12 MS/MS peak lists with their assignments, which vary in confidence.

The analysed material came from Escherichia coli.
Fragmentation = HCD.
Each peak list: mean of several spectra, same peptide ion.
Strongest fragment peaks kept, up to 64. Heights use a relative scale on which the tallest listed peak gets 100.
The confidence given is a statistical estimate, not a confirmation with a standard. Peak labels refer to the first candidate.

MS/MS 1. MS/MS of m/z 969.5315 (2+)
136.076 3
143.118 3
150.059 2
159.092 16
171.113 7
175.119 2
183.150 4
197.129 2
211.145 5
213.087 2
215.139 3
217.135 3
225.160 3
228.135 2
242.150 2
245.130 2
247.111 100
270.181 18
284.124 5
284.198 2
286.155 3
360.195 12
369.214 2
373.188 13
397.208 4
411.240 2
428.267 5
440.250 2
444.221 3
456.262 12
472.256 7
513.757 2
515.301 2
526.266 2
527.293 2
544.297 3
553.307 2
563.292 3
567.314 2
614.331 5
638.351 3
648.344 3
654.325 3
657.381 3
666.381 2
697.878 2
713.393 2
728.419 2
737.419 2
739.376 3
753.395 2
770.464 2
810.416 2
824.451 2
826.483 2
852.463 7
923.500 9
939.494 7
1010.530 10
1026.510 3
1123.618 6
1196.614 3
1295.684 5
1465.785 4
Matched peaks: 247.111 -> y_2, 270.181 -> b_3, 159.092 -> W immonium, 373.188 -> PFQ internal, 456.262 -> b_4, 360.195 -> y_3, 923.500 -> b_9, 171.113 -> b_2, 852.463 -> b_8, 472.256 -> PFQV internal, 211.145 -> LP internal, 284.124 -> PDA internal, 1295.684 -> b_12, 428.267 -> a_4, 183.150 -> LP-28 internal, 397.208 -> PDAI internal, 1465.785 -> b_14, 739.376 -> b_7, 286.155 -> VW internal, 444.221 -> APFQ internal, 217.135 -> PF-28 internal, 143.118 -> a_2, 213.087 -> PD internal, 245.130 -> PF internal, 150.059 -> y_1, 228.135 -> QV internal, 284.198 -> VAI internal
What it could be:
1. GIVWPDAIAPFQVAILPM (99%)
Modifications: none
Matched intensity: 71%
Bonds covered: 11 of 17

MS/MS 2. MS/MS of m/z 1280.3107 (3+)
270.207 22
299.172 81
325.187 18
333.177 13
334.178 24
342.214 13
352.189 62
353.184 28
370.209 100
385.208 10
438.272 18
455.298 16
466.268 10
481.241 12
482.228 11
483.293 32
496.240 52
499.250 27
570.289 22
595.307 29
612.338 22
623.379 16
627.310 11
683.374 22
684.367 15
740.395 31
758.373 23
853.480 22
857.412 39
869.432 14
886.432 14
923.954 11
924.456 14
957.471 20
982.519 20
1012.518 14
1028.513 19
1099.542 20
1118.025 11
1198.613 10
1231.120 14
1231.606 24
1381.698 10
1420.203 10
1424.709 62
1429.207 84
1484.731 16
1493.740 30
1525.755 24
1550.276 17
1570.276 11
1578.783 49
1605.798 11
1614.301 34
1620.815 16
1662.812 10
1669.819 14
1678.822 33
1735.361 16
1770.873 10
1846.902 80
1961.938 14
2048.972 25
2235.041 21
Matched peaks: 370.209 -> b_4, 1429.207 -> y_26^2, 299.172 -> b_3, 1846.902 -> y_17, 1424.709 -> y_13, 496.240 -> y_4, 1578.783 -> y_29^2, 1614.301 -> y_30^2, 1678.822 -> y_31^2, 483.293 -> b_5, 740.395 -> b_8, 1493.740 -> y_27^2, 595.307 -> y_5, 353.184 -> b_4-17, 2048.972 -> y_19, 334.178 -> VYA internal, 1525.755 -> y_14, 758.373 -> y_6, 853.480 -> b_9, 683.374 -> b_7, 612.338 -> b_6, 2235.041 -> y_20, 982.519 -> b_10, 1099.542 -> y_10, 957.471 -> y_8, 1028.513 -> y_9, 1550.276 -> y_28^2, 623.379 -> PLADLL internal, 1484.731 -> y_27-18^2, 455.298 -> a_5, 1735.361 -> y_32^2, 684.367 -> b_7 M+1, 886.432 -> y_7, 1669.819 -> y_31-18^2, 1961.938 -> y_18, 924.456 -> y_17^2 M+1, 342.214 -> a_4, 333.177 -> y_3, 1570.276 -> y_29-17^2, 1118.025 -> y_20^2, 1605.798 -> y_30-17^2, 923.954 -> y_17^2, 466.268 -> b_5-17, 1662.812 -> y_15, 1770.873 -> y_33^2, 1198.613 -> y_11, 385.208 -> AIEA internal, 1420.203 -> y_26-18^2
What it could be:
1. GQIAIEAGLEPLADLLWSDPSHTPEVAAAQYVYADK (99%)
Modifications: none
Matched intensity: 79%
Bonds covered: 24 of 35

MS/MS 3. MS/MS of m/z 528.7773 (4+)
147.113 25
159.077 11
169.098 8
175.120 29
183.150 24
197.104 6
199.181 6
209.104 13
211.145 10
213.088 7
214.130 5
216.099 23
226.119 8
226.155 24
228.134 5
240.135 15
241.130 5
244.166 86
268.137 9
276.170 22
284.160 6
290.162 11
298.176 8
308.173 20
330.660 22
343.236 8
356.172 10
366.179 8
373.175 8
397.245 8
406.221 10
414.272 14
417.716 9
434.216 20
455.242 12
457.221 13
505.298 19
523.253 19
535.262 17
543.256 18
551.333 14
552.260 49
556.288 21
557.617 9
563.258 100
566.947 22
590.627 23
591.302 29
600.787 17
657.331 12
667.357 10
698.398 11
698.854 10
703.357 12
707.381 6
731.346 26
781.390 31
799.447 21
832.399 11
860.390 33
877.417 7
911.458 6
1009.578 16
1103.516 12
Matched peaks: 563.258 -> b_5, 244.166 -> y_2, 552.260 -> b_10^2, 860.390 -> b_8, 781.390 -> b_14^2, 731.346 -> b_7, 147.113 -> y_1, 183.150 -> PI-28 internal, 226.155 -> y_2-18, 590.627 -> b_16^3, 276.170 -> y_5^2, 330.660 -> b_6^2, 566.947 -> b_15^3, 799.447 -> y_7, 434.216 -> b_4, 308.173 -> HAV internal, 505.298 -> y_9^2, 543.256 -> b_10-18^2, 600.787 -> b_11^2, 535.262 -> a_5, 1009.578 -> y_9, 414.272 -> y_4, 551.333 -> y_5, 209.104 -> HA internal, 457.221 -> TFHA internal, 657.331 -> b_12^2, 1103.516 -> b_10, 703.357 -> a_7, 455.242 -> FHAV internal, 698.398 -> y_6, 832.399 -> a_8, 698.854 -> b_13-18^2, 667.357 -> PITFHA internal, 356.172 -> FHA internal, 406.221 -> a_4, 211.145 -> PI internal, 366.179 -> b_7^2, 373.175 -> EKD internal, 343.236 -> y_3, 397.245 -> y_4-17, 169.098 -> PA internal, 213.088 -> DP internal, 197.104 -> b_2-17, 214.130 -> b_2
What it could be:
1. GRGYEPAEKDPITFHAVPK (99%)
Modifications: none
Matched intensity: 78%
Bonds covered: 15 of 18

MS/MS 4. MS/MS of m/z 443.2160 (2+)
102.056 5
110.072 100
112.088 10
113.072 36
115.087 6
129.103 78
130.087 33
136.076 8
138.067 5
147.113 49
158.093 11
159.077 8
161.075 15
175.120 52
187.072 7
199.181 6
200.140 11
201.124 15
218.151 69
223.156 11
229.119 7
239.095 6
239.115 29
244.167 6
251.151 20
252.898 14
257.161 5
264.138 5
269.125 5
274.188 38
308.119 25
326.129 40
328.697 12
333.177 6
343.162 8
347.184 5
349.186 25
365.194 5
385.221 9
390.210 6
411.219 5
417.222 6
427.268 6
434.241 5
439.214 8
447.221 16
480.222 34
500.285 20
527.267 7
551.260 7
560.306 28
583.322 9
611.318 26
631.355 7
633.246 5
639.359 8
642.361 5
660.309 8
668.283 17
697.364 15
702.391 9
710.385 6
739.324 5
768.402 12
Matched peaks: 110.072 -> H immonium, 129.103 -> y_1-18, 218.151 -> y_2, 147.113 -> y_1, 326.129 -> b_3, 480.222 -> HLND internal, 130.087 -> y_1-17, 560.306 -> y_5, 349.186 -> y_6^2, 308.119 -> b_3-18, 251.151 -> HL internal, 668.283 -> b_6, 447.221 -> y_4, 201.124 -> y_2-17, 697.364 -> y_6, 161.075 -> a_2, 223.156 -> HL-28 internal, 200.140 -> y_2-18, 159.077 -> DA-28 internal, 343.162 -> LND internal, 439.214 -> b_4, 187.072 -> DA internal, 333.177 -> y_3, 411.219 -> a_4, 365.194 -> HLN internal, 739.324 -> b_7
What it could be:
1. GMHLNDAK (99%)
Modifications: none
Matched intensity: 60%
Bonds covered: 6 of 7

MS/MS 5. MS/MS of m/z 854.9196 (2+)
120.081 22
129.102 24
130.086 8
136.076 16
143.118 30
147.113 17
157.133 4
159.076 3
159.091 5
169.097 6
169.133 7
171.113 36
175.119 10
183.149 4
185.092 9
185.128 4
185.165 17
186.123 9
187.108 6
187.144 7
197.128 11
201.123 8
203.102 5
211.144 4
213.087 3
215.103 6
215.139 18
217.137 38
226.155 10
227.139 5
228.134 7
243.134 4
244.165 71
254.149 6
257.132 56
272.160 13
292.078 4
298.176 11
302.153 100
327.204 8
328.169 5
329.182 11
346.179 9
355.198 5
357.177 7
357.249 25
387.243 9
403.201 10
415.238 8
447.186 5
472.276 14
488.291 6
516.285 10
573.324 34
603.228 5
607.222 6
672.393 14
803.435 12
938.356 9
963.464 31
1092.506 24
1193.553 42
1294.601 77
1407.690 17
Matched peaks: 302.153 -> b_3, 1294.601 -> y_11, 244.165 -> y_2, 1193.553 -> y_10, 171.113 -> b_2, 573.324 -> y_5, 963.464 -> y_8, 143.118 -> a_2, 357.249 -> y_3, 1092.506 -> y_9, 129.102 -> y_1-18, 215.139 -> IT internal, 147.113 -> y_1, 1407.690 -> y_12, 672.393 -> y_6, 472.276 -> y_4, 803.435 -> y_7, 197.128 -> IT-18 internal, 226.155 -> y_2-18, 516.285 -> b_5, 387.243 -> a_4, 185.092 -> TT-18 internal, 346.179 -> MIT internal, 415.238 -> b_4, 130.086 -> y_1-17, 201.123 -> VT internal, 187.144 -> IT-28 internal, 488.291 -> a_5, 447.186 -> MVTD internal, 203.102 -> TT internal, 328.169 -> MIT-18 internal, 227.139 -> y_2-17, 211.144 -> LP internal, 183.149 -> LP-28 internal, 292.078 -> C[+57.0215]M internal
What it could be:
1. GLMITTEC[+57.0215]MVTDLPK (99%)
Modifications: carbamidomethylation on C8
Matched intensity: 69%
Bonds covered: 13 of 14

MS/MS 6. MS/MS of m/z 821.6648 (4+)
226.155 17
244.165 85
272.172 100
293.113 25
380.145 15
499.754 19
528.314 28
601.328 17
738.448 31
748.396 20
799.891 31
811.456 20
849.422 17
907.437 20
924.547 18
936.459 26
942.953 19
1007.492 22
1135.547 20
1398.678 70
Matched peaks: 272.172 -> y_2, 799.891 -> y_14^2, 811.456 -> b_8, 499.754 -> y_8^2, 924.547 -> b_9, 849.422 -> y_15^2
What it could be:
1. GKRPLMGAIAEEFADVAVVTDDNPRTEEPR (60%)
2. none of these (40%)

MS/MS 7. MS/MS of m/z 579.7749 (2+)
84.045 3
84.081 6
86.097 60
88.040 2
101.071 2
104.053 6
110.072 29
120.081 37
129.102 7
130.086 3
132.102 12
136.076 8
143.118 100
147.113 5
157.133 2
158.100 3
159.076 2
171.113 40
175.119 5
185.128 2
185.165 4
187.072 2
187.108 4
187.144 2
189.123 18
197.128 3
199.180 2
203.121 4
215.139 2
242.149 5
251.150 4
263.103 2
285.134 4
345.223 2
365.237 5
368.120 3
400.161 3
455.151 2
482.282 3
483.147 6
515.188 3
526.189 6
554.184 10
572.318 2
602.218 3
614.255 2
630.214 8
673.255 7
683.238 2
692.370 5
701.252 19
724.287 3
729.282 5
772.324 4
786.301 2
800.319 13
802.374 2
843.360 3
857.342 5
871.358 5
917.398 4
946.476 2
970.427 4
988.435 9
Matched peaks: 143.118 -> a_2, 86.097 -> L/I immonium, 171.113 -> b_2, 120.081 -> F immonium, 110.072 -> H immonium, 189.123 -> y_2, 132.102 -> y_1, 988.435 -> y_9, 483.147 -> DDDH internal, 871.358 -> b_8, 242.149 -> b_3, 970.427 -> b_9, 917.398 -> y_8, 285.134 -> HF internal, 368.120 -> DDH internal, 400.161 -> DHF internal, 724.287 -> b_7, 515.188 -> DDHF internal, 843.360 -> a_8, 88.040 -> D immonium, 187.072 -> AD internal, 572.318 -> y_5, 157.133 -> LA-28 internal, 159.076 -> AD-28 internal, 802.374 -> y_7, 185.128 -> LA internal
What it could be:
1. GLADDDHFVGL (99%)
Modifications: none
Matched intensity: 67%
Bonds covered: 8 of 10

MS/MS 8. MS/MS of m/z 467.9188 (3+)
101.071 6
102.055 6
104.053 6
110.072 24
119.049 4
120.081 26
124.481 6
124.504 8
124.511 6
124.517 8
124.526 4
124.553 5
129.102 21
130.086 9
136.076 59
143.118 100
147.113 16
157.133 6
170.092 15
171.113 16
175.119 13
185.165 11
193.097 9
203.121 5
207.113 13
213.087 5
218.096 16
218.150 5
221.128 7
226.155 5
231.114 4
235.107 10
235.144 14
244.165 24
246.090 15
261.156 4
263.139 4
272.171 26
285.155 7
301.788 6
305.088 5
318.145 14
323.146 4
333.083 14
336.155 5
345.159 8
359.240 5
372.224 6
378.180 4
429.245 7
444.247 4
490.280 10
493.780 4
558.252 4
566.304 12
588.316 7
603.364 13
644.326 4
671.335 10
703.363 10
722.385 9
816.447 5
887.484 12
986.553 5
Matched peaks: 143.118 -> a_2, 244.165 -> y_2, 110.072 -> H immonium, 129.102 -> y_1-18, 147.113 -> y_1, 171.113 -> b_2, 566.304 -> y_5, 887.484 -> y_8, 703.363 -> y_6, 130.086 -> y_1-17, 345.159 -> NMV internal, 429.245 -> y_4, 285.155 -> b_3, 104.053 -> M immonium, 101.071 -> Q immonium, 372.224 -> y_3, 226.155 -> y_2-18, 986.553 -> y_9, 816.447 -> y_7, 323.146 -> HGQ internal, 493.780 -> y_9^2, 444.247 -> y_8^2
What it could be:
1. GINMVALHHGQPK (99%)
Modifications: none
Matched intensity: 42%
Bonds covered: 11 of 12

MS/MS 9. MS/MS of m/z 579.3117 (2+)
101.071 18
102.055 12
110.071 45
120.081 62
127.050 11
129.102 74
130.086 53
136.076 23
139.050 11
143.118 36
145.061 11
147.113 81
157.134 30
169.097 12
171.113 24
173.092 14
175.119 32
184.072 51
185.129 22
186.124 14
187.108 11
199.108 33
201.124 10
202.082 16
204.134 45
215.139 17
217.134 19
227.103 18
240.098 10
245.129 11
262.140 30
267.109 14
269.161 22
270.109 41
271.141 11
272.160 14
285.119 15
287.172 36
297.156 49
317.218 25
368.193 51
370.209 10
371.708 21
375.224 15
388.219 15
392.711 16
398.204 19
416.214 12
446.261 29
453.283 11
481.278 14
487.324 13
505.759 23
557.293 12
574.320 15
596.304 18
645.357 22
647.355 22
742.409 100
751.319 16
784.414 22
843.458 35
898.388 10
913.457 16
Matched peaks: 742.409 -> y_7, 147.113 -> y_1, 129.102 -> y_1-18, 130.086 -> y_1-17, 184.072 -> b_3-18, 368.193 -> PAQA internal, 297.156 -> b_4-18, 843.458 -> y_8, 262.140 -> y_2, 446.261 -> y_4, 645.357 -> y_6, 371.708 -> y_7^2, 398.204 -> b_5-18, 596.304 -> PAQALD internal, 101.071 -> Q immonium, 202.082 -> b_3, 388.219 -> a_5, 574.320 -> y_5, 375.224 -> y_3, 272.160 -> GLT internal, 481.278 -> PAQAL internal, 557.293 -> y_5-17, 416.214 -> b_5, 145.061 -> b_2, 127.050 -> b_2-18, 271.141 -> AQA internal
What it could be:
1. GSGLTPAQALDK (99%)
Modifications: none
Matched intensity: 49%
Bonds covered: 10 of 11

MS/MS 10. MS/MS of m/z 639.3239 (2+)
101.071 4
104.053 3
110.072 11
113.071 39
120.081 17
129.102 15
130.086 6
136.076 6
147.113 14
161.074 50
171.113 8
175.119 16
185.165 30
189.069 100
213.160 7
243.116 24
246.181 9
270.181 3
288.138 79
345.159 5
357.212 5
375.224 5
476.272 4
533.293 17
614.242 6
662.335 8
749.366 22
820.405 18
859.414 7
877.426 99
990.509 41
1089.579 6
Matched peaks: 189.069 -> b_2, 877.426 -> y_9, 288.138 -> b_3, 161.074 -> a_2, 990.509 -> y_10, 185.165 -> VI-28 internal, 749.366 -> y_7, 820.405 -> y_8, 533.293 -> y_5, 129.102 -> y_1-18, 147.113 -> y_1, 246.181 -> y_2, 662.335 -> y_6, 171.113 -> IG internal, 213.160 -> VI internal, 859.414 -> y_9-18, 130.086 -> y_1-17, 1089.579 -> y_11, 375.224 -> y_3, 357.212 -> y_3-18, 476.272 -> y_4, 270.181 -> VIG internal, 104.053 -> M immonium
What it could be:
1. GMVIGASEGTEVK (99%)
Modifications: none
Matched intensity: 81%
Bonds covered: 11 of 12

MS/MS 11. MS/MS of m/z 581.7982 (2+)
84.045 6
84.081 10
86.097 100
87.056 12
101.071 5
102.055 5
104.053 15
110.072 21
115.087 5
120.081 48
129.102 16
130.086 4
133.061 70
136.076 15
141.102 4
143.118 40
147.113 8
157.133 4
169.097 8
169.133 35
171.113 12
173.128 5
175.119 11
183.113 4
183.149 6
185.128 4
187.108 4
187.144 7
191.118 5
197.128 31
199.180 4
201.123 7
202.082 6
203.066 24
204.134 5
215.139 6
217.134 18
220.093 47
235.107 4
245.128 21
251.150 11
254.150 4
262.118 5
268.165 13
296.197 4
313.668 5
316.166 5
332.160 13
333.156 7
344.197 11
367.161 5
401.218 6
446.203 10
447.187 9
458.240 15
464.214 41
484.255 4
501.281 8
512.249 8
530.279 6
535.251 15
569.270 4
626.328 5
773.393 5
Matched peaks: 86.097 -> L/I immonium, 133.061 -> y_1, 120.081 -> F immonium, 220.093 -> y_2, 464.214 -> y_4, 143.118 -> a_2, 169.133 -> PV-28 internal, 197.128 -> PV internal, 203.066 -> y_2-17, 245.128 -> PF internal, 217.134 -> PF-28 internal, 458.240 -> PVFN internal, 535.251 -> y_5, 268.165 -> b_3, 332.160 -> PFS internal, 171.113 -> b_2, 87.056 -> N immonium, 344.197 -> PVF internal, 446.203 -> y_4-18, 447.187 -> y_4-17, 169.097 -> AP internal, 333.156 -> FNA internal, 202.082 -> y_2-18, 367.161 -> y_3, 316.166 -> APF internal, 262.118 -> FN internal, 626.328 -> PVFNAP internal, 141.102 -> AP-28 internal, 235.107 -> FS internal
What it could be:
1. GIPVFNAPFSN (99%)
Modifications: none
Matched intensity: 72%
Bonds covered: 7 of 10

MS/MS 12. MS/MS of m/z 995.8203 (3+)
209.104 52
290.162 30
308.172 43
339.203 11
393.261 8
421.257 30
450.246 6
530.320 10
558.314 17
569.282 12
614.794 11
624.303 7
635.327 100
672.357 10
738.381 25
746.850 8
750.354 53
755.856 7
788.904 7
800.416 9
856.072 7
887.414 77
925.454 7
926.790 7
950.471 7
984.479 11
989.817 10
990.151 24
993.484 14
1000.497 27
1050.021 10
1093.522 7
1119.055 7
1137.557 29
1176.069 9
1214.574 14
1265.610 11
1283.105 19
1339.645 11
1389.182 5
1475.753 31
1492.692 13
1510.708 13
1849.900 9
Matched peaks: 635.327 -> y_6, 750.354 -> y_7, 209.104 -> b_2, 308.172 -> b_3, 1475.753 -> y_13, 421.257 -> b_4, 290.162 -> b_3-18, 1137.557 -> y_10, 1000.497 -> y_9, 738.381 -> y_13^2, 990.151 -> precursor-17^3, 1283.105 -> y_23^2, 558.314 -> b_5, 993.484 -> b_18^2, 1214.574 -> y_22^2, 1492.692 -> b_14-18, 1510.708 -> b_14, 569.282 -> y_10^2, 339.203 -> PLQ internal, 1265.610 -> y_11, 1339.645 -> y_24^2, 614.794 -> b_12-18^2, 672.357 -> b_6, 1050.021 -> b_19^2, 989.817 -> precursor-18^3, 530.320 -> a_5, 1176.069 -> b_21^2, 800.416 -> b_7, 393.261 -> a_4, 746.850 -> b_14-18^2, 755.856 -> b_14^2, 1093.522 -> y_20^2, 788.904 -> y_14^2, 450.246 -> y_4, 1389.182 -> y_25^2
What it could be:
1. HAVIHNQSNGSTYTPLQHIHN[+0.9840]GQGAFR (99%)
Modifications: deamidation on N21
Matched intensity: 83%
Bonds covered: 15 of 26